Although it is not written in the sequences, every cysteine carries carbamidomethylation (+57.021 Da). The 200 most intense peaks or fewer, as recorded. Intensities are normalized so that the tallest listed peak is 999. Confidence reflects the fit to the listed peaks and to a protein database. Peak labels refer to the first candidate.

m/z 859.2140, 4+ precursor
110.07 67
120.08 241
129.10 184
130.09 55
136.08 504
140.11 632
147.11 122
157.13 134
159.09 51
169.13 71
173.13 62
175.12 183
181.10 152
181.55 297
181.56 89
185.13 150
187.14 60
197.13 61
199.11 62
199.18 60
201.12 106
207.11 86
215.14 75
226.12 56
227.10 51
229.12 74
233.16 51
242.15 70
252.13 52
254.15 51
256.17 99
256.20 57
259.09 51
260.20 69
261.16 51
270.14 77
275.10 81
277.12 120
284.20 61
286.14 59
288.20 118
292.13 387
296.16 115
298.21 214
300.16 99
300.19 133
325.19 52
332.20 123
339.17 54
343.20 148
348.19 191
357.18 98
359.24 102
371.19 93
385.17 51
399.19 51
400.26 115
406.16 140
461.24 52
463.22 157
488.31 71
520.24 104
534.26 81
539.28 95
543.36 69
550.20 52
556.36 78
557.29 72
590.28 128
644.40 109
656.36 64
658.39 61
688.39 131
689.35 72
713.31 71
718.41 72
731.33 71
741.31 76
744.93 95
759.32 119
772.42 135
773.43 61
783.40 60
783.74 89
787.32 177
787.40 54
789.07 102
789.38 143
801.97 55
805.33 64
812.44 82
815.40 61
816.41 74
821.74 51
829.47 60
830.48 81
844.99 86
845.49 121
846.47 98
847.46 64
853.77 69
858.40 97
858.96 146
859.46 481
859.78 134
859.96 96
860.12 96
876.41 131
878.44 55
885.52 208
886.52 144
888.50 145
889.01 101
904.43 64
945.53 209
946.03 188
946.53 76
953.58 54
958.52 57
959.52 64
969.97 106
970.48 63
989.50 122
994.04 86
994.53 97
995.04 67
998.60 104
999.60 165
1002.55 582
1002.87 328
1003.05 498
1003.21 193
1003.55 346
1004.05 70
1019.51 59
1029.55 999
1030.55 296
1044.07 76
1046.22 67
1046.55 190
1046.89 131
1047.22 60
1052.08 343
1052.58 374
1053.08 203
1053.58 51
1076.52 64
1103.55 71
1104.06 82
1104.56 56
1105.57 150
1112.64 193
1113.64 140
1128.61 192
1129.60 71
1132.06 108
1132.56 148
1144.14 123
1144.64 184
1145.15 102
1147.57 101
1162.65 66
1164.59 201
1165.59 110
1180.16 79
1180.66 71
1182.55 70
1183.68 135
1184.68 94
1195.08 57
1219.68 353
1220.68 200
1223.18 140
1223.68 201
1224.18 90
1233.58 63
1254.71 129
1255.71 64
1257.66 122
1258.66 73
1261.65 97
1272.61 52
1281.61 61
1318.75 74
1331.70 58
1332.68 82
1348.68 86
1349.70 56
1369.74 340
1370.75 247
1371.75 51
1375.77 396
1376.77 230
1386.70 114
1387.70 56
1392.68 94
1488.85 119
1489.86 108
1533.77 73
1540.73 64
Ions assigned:
y1-H2O+	129.10
y1-NH3+	130.09
imm(Y)	136.08
y1+	147.11
internal PTA-H2O	252.13
internal PGV	254.15
internal PTA	270.14
b2-NH3+	275.10
internal LIG	284.20
b2+	292.13
internal SAK[Propionyl]-H2O	325.19
internal SAK[Propionyl]	343.20
internal QLD	357.18
internal DPTA	385.17
y4+	400.26
b4+	520.24
y5+	556.36
internal PTASIS	557.29
y13++	688.39
y14++	744.93
b7+	789.38
y16++	844.99
y16++ iso1	845.49
b8+	876.41
y17++	888.50
y17++ iso1	889.01
y18++	945.53
y18++ iso1	946.03
y18++ iso2	946.53
b9+	989.50
y19-NH3++	994.04
y9+	999.60
y19++	1002.55
y19++ iso1	1003.05
y19++ iso2	1003.55
y19++ iso3	1004.05
y20++	1052.08
y20++ iso1	1052.58
y20++ iso2	1053.08
y20++ iso3	1053.58
b10+	1076.52
y21++	1144.14
y21++ iso1	1144.64
y21++ iso2	1145.15
b11+	1147.57
y10+	1162.65
y11+	1219.68
y11+ iso1	1220.68
y23++	1223.18
y23++ iso1	1223.68
y23++ iso2	1224.18
y12+	1318.75
b25++	1332.68
y13+	1375.77
y13+ iso1	1376.77
y14+	1488.85
y14+ iso1	1489.86
Peptide: YQLDPTASISAK[Propionyl]VNNSSLIGVGYTQTLRPGVK (prob. 90%)
Error: +0.5 ppm
Matched intensity: 36%
Taxon: Homo sapiens
Residues whose order the peaks leave open: Y1-Q2, L3-D4, P5-A7, S17-L18, T24-Q25, T26-L27, P29-V31

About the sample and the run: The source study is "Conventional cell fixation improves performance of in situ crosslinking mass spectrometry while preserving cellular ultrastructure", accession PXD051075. Species listed for the study: Escherichia coli and Homo sapiens. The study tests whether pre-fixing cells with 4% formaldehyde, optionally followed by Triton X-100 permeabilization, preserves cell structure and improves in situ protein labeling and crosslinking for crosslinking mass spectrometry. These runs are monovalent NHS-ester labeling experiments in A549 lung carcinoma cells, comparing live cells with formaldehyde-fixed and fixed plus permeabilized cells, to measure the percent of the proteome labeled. Protein cleavage by trypsin. Recorded with HCD fragmentation (instrument: Orbitrap Eclipse).